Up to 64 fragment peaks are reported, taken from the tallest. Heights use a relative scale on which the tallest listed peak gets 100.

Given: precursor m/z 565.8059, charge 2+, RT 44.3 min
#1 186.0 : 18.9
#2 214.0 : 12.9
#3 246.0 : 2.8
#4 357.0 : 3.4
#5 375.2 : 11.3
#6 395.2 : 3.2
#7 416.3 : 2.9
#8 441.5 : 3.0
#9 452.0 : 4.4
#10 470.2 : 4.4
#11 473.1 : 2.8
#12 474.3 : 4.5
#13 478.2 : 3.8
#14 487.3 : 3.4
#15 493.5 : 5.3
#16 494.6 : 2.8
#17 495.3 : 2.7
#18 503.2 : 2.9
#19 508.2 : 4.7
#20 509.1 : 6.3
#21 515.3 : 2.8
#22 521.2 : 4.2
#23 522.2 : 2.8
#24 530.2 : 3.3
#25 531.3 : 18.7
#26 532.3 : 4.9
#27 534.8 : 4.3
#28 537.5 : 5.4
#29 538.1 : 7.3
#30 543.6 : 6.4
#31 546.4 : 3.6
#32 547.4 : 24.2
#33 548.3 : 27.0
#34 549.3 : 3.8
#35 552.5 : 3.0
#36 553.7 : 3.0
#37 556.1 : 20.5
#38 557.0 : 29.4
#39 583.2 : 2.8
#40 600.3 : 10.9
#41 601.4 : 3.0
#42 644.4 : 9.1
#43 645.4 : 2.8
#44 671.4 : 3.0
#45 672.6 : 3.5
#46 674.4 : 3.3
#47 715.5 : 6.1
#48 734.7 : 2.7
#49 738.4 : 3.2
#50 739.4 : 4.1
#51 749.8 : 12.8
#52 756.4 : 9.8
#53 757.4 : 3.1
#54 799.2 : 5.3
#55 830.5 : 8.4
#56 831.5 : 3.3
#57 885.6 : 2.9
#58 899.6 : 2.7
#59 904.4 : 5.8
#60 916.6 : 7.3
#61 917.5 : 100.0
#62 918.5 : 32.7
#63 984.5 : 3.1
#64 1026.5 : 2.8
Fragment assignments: y3 = 375.2, y4 = 474.3, y5 = 531.3, y6 = 644.4, y7 = 715.5, y8 = 830.5, y9 = 917.5, b2 = 214.0, b4 = 416.3, b5 = 487.3, b6 = 600.3, b8 = 756.4, b9 = 885.6, b10 = 984.5, y9-H2O = 899.6, b5-NH3 = 470.2, b8-H2O = 738.4, b8-NH3 = 739.4, a2 = 186.0, p-H2O^2+ = 557.0, y5 M+1 = 532.3, b6 M+1 = 601.4, y6 M+1 = 645.4, b8 M+1 = 757.4, y8 M+1 = 831.5, y9 M+1 = 918.5
Sequence: NVSDALGVEVK - 99%
PTMs: none
Calculated monoisotopic mass: 1129.5979 Da
Precursor error: -0.6 ppm
Share of listed intensity explained: 59%
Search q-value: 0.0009
Observed mass: 1129.597 Da
Residues the ladder does not order: N1-V2

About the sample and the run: Digestion enzyme: trypsin. Note that the data were acquired on LTQ Orbitrap Velos with CID fragmentation. MS2 resolution: low (0.5 m/z tolerance).